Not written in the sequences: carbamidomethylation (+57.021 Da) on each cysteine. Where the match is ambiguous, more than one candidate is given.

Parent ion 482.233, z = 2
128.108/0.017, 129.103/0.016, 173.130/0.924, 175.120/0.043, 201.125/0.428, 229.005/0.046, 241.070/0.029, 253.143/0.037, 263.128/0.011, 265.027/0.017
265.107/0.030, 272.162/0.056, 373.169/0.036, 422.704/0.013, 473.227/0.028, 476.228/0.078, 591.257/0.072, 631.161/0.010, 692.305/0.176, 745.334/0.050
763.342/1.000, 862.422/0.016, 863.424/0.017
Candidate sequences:
  TVATDWDR	99%
Mods: none
Molecular formula: C41H62N12O15
Bonds covered: 5 of 7
Taxon: Homo sapiens
Neutral mass: 962.451 Da
Stretches of unproven order: T1-V2, W6-D7
Labelled peaks:
y1: 175.120
y3: 476.228
y4: 591.257
y5: 692.305
y6: 763.342
b2: 201.125
b3: 272.162
y6-H2O: 745.334
y6-H2O 2+: 373.169
y7-H2O 2+: 422.704
a2: 173.130
parent-H2O 2+: 473.227

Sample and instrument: The sample was sourced from Homo sapiens. Dissociation method: HCD.